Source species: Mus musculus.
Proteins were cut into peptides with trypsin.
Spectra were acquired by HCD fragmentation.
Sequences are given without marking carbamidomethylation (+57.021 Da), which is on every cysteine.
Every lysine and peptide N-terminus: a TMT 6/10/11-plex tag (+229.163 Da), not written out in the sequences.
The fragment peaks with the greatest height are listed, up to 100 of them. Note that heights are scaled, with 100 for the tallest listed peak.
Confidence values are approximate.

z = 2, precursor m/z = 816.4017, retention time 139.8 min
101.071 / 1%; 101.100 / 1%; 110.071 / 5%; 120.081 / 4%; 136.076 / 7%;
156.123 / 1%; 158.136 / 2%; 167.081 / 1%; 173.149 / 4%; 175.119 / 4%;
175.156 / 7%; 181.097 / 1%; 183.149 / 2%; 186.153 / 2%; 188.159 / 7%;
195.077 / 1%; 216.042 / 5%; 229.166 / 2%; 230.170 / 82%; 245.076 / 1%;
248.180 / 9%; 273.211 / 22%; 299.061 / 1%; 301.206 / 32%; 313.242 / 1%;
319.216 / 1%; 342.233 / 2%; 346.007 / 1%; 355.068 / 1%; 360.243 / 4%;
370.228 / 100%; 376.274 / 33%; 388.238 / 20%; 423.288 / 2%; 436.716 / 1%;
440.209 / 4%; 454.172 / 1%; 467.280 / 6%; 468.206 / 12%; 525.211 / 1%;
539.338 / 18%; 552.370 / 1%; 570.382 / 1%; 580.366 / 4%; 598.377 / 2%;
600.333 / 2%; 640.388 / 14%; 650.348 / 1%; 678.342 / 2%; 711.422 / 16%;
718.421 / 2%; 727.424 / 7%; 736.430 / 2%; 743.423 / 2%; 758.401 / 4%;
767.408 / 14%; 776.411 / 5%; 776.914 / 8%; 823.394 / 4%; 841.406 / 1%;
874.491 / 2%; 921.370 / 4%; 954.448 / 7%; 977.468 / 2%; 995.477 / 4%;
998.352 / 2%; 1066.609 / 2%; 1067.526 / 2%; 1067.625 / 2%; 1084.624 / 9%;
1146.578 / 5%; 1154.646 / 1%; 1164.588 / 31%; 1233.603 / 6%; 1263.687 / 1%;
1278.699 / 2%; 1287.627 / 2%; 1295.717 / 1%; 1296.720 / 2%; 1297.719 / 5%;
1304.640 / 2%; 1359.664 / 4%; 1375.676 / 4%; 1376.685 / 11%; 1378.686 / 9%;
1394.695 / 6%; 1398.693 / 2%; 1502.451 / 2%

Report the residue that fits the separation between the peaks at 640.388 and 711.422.
Peak-to-peak difference 71.034; matches alanine (A), residue mass 71.037.

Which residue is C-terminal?
Lysine [K].

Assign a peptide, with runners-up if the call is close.
AS(+79.97)PLY(+79.97)ATYK
P(correct): 0.99

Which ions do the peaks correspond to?
370.228 b2-H3PO4, 230.170 tag ion, 376.274 y1, 301.206 b1, 1164.588 y7, 273.211 a1, 539.338 y2, 711.422 y4, 767.408 parent-H3PO4++, 640.388 y3, 468.206 b2, 954.448 y5, 136.076 immonium Y, 1233.603 y8-H3PO4, 467.280 b3-H3PO4, 216.042 immonium Y(ph), 1146.578 y7-H2O, 580.366 b4-H3PO4, 995.477 b7-H3PO4, 921.370 b5, 440.209 a2, 823.394 b5-H3PO4, 1067.526 y6, 678.342 b4, 454.172 internal-PLY(+79.97), 525.211 internal-PLY(+79.97)A, 650.348 a4

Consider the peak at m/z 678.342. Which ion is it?
m/z 678.342 is assigned as b4, that is, the first 4 residues (ASPL), charge 1+.

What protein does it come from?
Brain-enriched guanylate kinase-associated protein (Begain, Q68EF6), residues 472 to 480.

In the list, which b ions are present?
b1, b2, b4 and b5.

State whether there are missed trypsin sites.
No missed cleavages.